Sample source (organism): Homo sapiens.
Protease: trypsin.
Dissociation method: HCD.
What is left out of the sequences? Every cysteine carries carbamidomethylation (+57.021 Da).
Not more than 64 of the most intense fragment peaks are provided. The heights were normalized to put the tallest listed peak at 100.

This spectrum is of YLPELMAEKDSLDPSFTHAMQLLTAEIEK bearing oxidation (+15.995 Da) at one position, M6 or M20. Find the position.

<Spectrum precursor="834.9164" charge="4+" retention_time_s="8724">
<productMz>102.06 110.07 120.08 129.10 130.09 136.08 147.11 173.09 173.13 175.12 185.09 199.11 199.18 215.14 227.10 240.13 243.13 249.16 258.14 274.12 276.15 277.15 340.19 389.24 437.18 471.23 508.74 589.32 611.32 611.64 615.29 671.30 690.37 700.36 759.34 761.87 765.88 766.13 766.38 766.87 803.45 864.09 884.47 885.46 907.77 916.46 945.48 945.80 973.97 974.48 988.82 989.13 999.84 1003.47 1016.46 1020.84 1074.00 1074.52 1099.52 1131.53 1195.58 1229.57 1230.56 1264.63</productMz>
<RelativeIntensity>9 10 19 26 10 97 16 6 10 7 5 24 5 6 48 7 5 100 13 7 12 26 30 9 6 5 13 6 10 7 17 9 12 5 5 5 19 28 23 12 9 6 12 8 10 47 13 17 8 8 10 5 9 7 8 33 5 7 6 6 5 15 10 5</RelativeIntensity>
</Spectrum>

The modification is placed on M20, which gives YLPELMAEKDSLDPSFTHAM[Oxidation]QLLTAEIEK. y16^3 at 611.32, y16^2 at 916.46 and y17^2 at 973.97 will fit M20 but will not fit M6.

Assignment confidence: 99%
Fragment matches: immonium E at 102.06; immonium H at 110.07; immonium F at 120.08; y1-18 at 129.10; y1-17 at 130.09; immonium Y at 136.08; y1 at 147.11; internal TA at 173.09; internal PS at 185.09; internal PE-28 at 199.11; internal LT at 215.14; internal PE at 227.10; internal EL at 243.13; a2 at 249.16; y2-18 at 258.14; y2 at 276.15; b2 at 277.15; internal LPE at 340.19; y3 at 389.24; internal PELM at 471.23; y5 at 589.32; y16^3 at 611.32; internal PELMAE at 671.30; y6 at 690.37; y12^2 at 700.36; y27^4 at 765.88; y27^4+i at 766.13; y27^4+2i at 766.38; y7 at 803.45; y23^3 at 864.09; y16-64^2 at 884.47; y24^3 at 907.77; y16^2 at 916.46; y25^3 at 945.48; y17^2 at 973.97; y27^3 at 1020.84; y20^2 at 1131.53; y21^2 at 1195.58